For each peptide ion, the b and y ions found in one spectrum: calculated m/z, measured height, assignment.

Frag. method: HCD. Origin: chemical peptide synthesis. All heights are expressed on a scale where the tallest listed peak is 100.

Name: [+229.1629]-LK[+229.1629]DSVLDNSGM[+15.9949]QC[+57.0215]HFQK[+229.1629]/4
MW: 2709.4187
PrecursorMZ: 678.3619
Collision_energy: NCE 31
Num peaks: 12
376.28 40 y1
394.73 40 y4++
408.27 100 b3++
501.32 40 b5++
504.33 60 y2
557.87 20 b6++
615.38 60 b7++
651.40 80 y3
687.35 40 b14+++
741.34 20 y10++
744.43 40 b10++
788.46 40 y4

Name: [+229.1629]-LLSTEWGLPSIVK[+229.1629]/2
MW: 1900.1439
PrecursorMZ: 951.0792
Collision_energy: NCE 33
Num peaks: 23
343.25 42 b1
376.28 57 y1
456.34 36 b2
475.34 30 y2
543.37 19 b3
588.43 8 y3
644.42 12 b4
675.46 4 y4
772.51 100 y5
773.46 43 b5
885.60 9 y6
942.62 38 y7
959.54 18 b6
1016.56 27 b7
1128.70 16 y8
1129.65 41 b8
1257.74 5 y9
1313.73 2 b10
1358.79 4 y10
1426.81 2 b11
1445.82 6 y11
1525.88 3 b12
1558.90 4 y12

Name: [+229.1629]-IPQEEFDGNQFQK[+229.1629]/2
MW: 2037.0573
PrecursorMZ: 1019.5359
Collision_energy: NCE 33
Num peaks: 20
343.25 100 b1
376.28 21 y1
440.31 2 b2
504.33 12 y2
568.37 3 b3
651.40 11 y3
697.41 4 b4
779.46 6 y4
826.45 4 b5
848.41 14 y12++
893.50 3 y5
950.53 22 y6
973.52 1 b6
1065.55 5 y7
1088.55 8 b7
1212.62 5 y8
1259.61 1 b9
1341.66 3 y9
1470.71 2 y10
1695.82 9 y12

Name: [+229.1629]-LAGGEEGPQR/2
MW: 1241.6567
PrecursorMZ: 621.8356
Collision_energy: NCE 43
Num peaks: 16
175.12 62 y1
303.18 2 y2
343.25 58 b1
400.23 11 y3
414.29 28 b2
457.25 100 y4
471.31 16 b3
528.33 21 b4
586.29 28 y5
657.38 49 b5
715.34 2 y6
772.36 5 y7
786.42 37 b6
829.38 18 y8
843.44 41 b7
900.42 40 y9

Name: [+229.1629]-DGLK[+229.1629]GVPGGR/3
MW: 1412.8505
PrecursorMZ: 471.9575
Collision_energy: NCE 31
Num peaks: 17
175.12 25 y1
232.14 2 y2
289.16 2 y3
345.20 29 b1
386.21 27 y4
402.22 5 b2
436.78 11 b4++
450.28 7 y7++
465.29 29 b5++
485.28 1 y5
506.83 4 y8++
514.83 100 b6++
535.34 73 y9++
542.30 9 y6
563.36 1 b7++
591.87 13 b8++
620.38 41 b9++

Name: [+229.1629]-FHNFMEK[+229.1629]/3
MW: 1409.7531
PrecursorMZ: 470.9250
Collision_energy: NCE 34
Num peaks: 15
257.65 24 b2++
314.67 100 b3++
318.68 1 y3++
376.28 35 y1
377.24 15 b1
388.21 25 b4++
453.73 1 b5++
505.32 65 y2
514.30 41 b2
518.25 1 b6++
628.34 16 b3
636.36 43 y3
775.41 3 b4
783.43 10 y4
897.47 1 y5

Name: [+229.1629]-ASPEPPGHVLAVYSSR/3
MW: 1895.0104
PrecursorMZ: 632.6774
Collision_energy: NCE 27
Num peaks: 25
175.12 3 y1
301.21 3 b1
349.18 2 y3
388.24 5 b2
501.76 63 b8++
512.25 6 y4
516.29 9 y9++
551.30 37 b9++
593.32 8 y11++
607.84 18 b10++
611.31 15 y5
614.33 74 b4
641.85 100 y12++
643.36 16 b11++
682.35 20 y6
692.89 5 b12++
711.39 3 b5
754.90 1 y14++
795.44 37 y7
798.41 1 y15++
865.46 12 b7
894.50 15 y8
1031.56 2 y9
1088.58 3 y10
1185.64 4 y11

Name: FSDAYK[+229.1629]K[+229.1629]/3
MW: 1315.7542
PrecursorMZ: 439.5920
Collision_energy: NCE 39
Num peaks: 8
235.11 12 b2
350.13 7 b3
367.27 33 y2++
376.28 48 y1
448.80 43 y3++
484.32 100 y4++
541.83 76 y5++
585.35 73 y6++

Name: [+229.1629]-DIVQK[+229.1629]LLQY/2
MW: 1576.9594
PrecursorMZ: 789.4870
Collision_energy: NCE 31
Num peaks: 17
310.14 3 y2
345.20 19 b1
423.22 1 y3
458.28 15 b2
521.84 26 b5++
557.35 15 b3
578.38 55 b6++
634.92 91 b7++
685.41 12 b4
698.95 100 b8++
893.57 10 y5
1021.62 14 y6
1042.67 6 b5
1120.69 15 y7
1155.75 6 b6
1233.78 12 y8
1268.83 6 b7

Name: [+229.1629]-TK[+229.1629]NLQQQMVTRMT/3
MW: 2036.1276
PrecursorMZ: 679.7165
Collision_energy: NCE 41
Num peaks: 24
120.07 8 y1
251.11 11 y2
331.22 15 b1
344.74 18 b2++
401.76 79 b3++
407.21 12 y3
458.31 60 b4++
508.25 15 y4
522.33 100 b5++
586.36 73 b6++
607.32 23 y5
650.39 100 b7++
715.91 31 b8++
738.36 25 y6
765.45 10 b9++
802.52 15 b3
815.97 10 b10++
853.97 6 y12++
866.42 24 y7
915.60 8 b4
994.48 22 y8
1122.54 18 y9
1235.62 10 y10
1706.92 5 y12